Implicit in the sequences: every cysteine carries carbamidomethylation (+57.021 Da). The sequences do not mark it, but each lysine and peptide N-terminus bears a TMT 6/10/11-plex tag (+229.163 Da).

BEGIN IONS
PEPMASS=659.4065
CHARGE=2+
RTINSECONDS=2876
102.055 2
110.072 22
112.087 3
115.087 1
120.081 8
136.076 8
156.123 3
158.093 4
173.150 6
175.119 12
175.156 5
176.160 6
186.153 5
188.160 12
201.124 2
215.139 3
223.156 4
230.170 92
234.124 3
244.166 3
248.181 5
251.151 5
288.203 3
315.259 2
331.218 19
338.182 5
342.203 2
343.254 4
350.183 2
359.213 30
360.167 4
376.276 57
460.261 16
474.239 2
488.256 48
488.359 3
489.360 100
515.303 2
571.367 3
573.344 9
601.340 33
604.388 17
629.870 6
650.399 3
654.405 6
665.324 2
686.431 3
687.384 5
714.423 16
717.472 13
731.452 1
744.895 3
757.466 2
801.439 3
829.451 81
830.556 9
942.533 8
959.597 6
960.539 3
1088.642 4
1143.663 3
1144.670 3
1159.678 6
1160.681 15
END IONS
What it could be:
1. EELLDIK	0.30
2. EELIDLK	0.30
3. EELLDLK	0.30
Observed mass: 1316.798 Da
Matched peaks for the first candidate: immonium E = 102.06, whole tag = 230.17, a1 = 331.22, internal LLD = 342.20, b1 = 359.21, y1 = 376.28, a2 = 460.26, b2 = 488.26, y2 = 489.36, a3 = 573.34, b3 = 601.34, y3 = 604.39, parent-H2O(2+) = 650.40, a4 = 686.43, b4 = 714.42, y4 = 717.47, b5 = 829.45, y5 = 830.56, b6 = 942.53, y6 = 959.60

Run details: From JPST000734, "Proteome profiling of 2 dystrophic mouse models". The sample comes from Mus musculus. Recorded for this sample: strain: C57BL/6 background; material: tibialis anterior muscle; health: mixed: healthy and Duchenne muscular dystrophy models; multiplexed genotypes: wild type, mdx, mdx52 (3 mice each); fraction: IEF fraction 25. The digest was prepared with trypsin. Fragment spectra were generated by HCD and measured on Q Exactive.